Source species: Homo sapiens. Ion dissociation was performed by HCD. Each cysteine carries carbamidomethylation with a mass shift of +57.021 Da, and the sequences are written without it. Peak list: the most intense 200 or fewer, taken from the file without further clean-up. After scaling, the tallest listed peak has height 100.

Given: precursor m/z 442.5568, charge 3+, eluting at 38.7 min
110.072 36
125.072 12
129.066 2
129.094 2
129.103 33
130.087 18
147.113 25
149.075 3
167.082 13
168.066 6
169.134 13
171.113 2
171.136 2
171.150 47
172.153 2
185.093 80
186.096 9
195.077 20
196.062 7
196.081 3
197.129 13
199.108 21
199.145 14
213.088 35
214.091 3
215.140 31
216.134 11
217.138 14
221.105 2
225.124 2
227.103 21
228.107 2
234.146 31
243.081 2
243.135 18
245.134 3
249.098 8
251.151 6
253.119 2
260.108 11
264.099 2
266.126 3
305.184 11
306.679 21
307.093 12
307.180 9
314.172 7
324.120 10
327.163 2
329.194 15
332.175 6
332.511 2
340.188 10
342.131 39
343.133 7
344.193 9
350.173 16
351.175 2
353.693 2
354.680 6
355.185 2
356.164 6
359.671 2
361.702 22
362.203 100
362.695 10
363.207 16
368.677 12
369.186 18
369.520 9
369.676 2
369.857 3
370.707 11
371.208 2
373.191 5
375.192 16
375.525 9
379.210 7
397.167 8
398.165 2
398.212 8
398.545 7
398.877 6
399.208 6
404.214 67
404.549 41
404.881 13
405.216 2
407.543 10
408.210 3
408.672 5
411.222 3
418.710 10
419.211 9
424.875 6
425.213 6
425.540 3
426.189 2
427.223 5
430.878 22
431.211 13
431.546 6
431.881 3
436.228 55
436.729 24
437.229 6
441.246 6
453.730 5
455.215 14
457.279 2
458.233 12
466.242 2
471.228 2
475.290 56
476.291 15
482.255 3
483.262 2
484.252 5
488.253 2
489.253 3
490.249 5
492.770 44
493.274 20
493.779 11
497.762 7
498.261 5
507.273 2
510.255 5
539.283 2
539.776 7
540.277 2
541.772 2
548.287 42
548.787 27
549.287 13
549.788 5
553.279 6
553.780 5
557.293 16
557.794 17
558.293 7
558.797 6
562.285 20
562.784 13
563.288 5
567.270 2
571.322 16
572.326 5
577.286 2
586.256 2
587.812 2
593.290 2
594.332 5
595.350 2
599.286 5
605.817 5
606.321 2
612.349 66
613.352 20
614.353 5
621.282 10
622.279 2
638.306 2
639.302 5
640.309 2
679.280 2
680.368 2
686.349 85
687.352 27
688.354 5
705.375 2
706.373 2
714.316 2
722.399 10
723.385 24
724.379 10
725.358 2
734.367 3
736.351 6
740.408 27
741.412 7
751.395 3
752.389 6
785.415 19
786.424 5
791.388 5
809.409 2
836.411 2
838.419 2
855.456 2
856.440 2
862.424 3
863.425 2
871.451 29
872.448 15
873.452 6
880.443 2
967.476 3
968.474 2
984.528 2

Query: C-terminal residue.
That is lysine (K).

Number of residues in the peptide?
It has 12 residues.

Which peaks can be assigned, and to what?
147.113 [y1] | 234.146 [y2] | 305.184 [y3] | 362.203 [y4] | 475.290 [y5] | 612.349 [y6] | 306.679 [y6++] | 740.408 [y7] | 370.707 [y7++] | 871.451 [y8] | 436.228 [y8++] | 984.528 [y9] | 492.770 [y9++] | 557.293 [y10++] | 605.817 [y11++] | 404.214 [y11+++] | 213.088 [b2] | 342.131 [b3] | 455.215 [b4] | 586.256 [b5] | 714.316 [b6] | 426.189 [b7++] | 129.103 [y1-H2O] | 130.087 [y1-NH3] | 216.134 [y2-H2O] | 344.193 [y4-H2O] | 457.279 [y5-H2O] | 594.332 [y6-H2O] | 722.399 [y7-H2O] | 723.385 [y7-NH3] | 361.702 [y7-H2O++] | 427.223 [y8-H2O++] | 484.252 [y9-NH3++] | 548.287 [y10-H2O++] | 195.077 [b2-H2O] | 324.120 [b3-H2O] | 185.093 [a2] | 129.066 [internal GA] | 171.113 [internal LG] | 199.108 [internal PE-CO] | 215.140 [internal EL-CO] | 217.138 [internal LM-CO] | 225.124 [internal EL-H2O] | 227.103 [internal PE] | 243.135 [internal EL] | 245.134 [internal LM] | 251.151 [internal HL] | 260.108 [internal MQ] | 266.126 [internal QH] | 340.188 [internal PEL] | 373.191 [internal LMQ] | 379.210 [internal QHL] | 397.167 [internal MQH] | 471.228 [internal PELM] | 599.286 [internal PELMQ] | 736.351 [internal PELMQH] | 110.072 [Imm-H] | 186.096 [a2 M+1] | 196.081 [b2-H2O M+1] | 214.091 [b2 M+1] | 228.107 [internal PE M+1] | 307.180 [y6++ M+1] | 343.133 [b3 M+1] | 363.207 [y4 M+1] | 371.208 [y7++ M+1] | 404.549 [y11+++ M+1] | 404.881 [y11+++ M+2] | 405.216 [y11+++ M+3] | 436.729 [y8++ M+1] | 437.229 [y8++ M+2] | 476.291 [y5 M+1] | 493.274 [y9++ M+1] | 493.779 [y9++ M+2] | 548.787 [y10-H2O++ M+1] | 549.287 [y10-H2O++ M+2] | 549.788 [y10-H2O++ M+3] | 557.794 [y10++ M+1] | 558.293 [y10++ M+2] | 558.797 [y10++ M+3] | 606.321 [y11++ M+1] | 613.352 [y6 M+1] | 614.353 [y6 M+2] | 741.412 [y7 M+1] | 872.448 [y8 M+1] | 873.452 [y8 M+2]

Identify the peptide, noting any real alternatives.
DPELMQHLGASK
Confidence: confident, 99%